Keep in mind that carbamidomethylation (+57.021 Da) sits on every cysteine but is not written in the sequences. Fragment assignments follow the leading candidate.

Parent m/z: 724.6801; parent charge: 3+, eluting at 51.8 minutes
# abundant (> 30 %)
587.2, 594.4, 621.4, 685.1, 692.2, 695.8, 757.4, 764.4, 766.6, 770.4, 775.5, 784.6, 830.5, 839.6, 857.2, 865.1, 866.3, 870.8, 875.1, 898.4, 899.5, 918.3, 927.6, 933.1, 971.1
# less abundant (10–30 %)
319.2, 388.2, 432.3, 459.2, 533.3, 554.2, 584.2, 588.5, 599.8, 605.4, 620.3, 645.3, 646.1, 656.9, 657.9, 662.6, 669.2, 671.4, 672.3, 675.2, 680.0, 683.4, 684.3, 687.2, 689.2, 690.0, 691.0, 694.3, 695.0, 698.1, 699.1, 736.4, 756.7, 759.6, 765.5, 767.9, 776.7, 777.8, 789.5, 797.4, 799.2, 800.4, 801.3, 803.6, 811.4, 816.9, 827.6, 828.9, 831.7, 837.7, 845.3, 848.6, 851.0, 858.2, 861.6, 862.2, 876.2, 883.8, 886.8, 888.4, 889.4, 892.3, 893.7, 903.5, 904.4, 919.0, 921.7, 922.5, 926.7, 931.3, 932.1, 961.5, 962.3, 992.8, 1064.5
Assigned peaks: 319.2 -> y3, 432.3 -> y4, 533.3 -> y5, 620.3 -> y6, 764.4 -> y8, 784.6 -> y16²⁺, 848.6 -> y17²⁺, 605.4 -> b5, 736.4 -> b6, 1064.5 -> b9, 870.8 -> b17²⁺, 927.6 -> b18²⁺, 971.1 -> b19²⁺, 388.2 -> b3-H2O, 695.8 -> b13-H2O²⁺, 765.5 -> y8 M+1
Top hit: EYIAQMSQLEGGTGSSTISGR
Match confidence: high
Other contenders: none close
Monoisotopic mass: 2171.0165 Da
Bonds covered: 10 of 20
Neutral mass: 2171.018 Da
Order not shown by the fragments: E1-A4, S7-L9, E10-T13, G14-S15, G20-R21

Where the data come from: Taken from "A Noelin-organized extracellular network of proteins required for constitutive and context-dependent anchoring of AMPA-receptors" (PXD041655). The study covers Mus musculus and Rattus norvegicus. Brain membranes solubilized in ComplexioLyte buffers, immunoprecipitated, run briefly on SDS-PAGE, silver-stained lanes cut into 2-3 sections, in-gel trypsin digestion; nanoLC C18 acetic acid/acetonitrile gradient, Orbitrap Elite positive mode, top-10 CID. Sample details: method: Orbitrap Elite, nanoLC-MS/MS, CID top-10, positive; genotype: Noelin-1 knockout; treatment: affinity purification with anti-Noelin-1 serum. Digestion enzyme: trypsin. Fragmented using CID. Fragment tolerance: 0.5 m/z.